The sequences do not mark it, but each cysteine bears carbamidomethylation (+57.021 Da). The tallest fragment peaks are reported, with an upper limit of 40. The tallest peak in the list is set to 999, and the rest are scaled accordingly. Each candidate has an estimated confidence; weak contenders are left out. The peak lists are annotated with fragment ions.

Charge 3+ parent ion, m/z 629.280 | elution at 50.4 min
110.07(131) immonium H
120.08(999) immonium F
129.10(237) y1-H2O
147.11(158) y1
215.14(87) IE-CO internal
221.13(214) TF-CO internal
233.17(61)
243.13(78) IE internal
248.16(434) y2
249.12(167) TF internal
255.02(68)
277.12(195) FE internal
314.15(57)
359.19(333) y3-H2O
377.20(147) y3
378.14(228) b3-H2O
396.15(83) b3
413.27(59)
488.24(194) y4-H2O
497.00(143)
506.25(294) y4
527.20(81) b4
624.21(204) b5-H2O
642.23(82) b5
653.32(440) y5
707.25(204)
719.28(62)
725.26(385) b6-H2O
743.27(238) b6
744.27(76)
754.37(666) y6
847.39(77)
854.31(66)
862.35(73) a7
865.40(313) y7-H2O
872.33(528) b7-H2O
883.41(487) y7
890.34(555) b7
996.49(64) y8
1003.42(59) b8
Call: EEHMDTFIETFEETK
Confidence: 0.99
Not ruled out: none close
Modifications: none
Chemical formula: C82H120N18O31S
Backbone bonds with an ion: 12 of 14
Protein: Intraflagellar transport protein 74 homolog (IFT74, Q96LB3)
Residues: 365-379
Organism: Homo sapiens
Neutral mass: 1884.818 Da
Residues the ladder does not order: E1-H3

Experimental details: The sample material stems from Homo sapiens. Proteins were proteolysed with trypsin. Spectra were acquired by HCD fragmentation.